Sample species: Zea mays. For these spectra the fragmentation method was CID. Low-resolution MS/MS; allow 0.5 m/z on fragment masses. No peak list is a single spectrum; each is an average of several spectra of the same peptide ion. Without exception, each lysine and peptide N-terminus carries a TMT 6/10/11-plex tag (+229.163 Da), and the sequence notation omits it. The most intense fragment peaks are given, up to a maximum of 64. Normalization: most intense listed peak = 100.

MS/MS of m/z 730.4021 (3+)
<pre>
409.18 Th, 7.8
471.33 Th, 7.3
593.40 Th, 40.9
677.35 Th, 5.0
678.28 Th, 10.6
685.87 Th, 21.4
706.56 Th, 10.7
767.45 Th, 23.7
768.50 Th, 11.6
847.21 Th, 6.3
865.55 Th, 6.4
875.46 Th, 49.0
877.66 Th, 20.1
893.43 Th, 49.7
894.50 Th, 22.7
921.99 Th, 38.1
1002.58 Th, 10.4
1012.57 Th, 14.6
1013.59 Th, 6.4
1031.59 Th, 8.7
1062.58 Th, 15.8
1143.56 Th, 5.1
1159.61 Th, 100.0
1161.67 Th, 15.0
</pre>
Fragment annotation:
y3 +FSR 409.18
y5 +AL 593.40
y6 +I 706.56
y9 +NEL 1062.58
y10 +P 1159.61
b3 +LGA 471.33
b7 893.43
b11^2 685.87
b7-18 875.46
b8-18 1012.57
a7 865.55
a8 1002.58
b7+i 894.50
b8-18+i 1013.59
Sequence: LGATFSSHPNELIALFSR (0.90)
Modifications: only the fixed ones; Chemical formula: C97[13C]4H158N25[15N]O28; Theoretical neutral mass: 2188.1843 Da; Share of listed intensity explained: 72%; Protein: Sucrose synthase 1 (SH-1, P04712); Residues: 15-32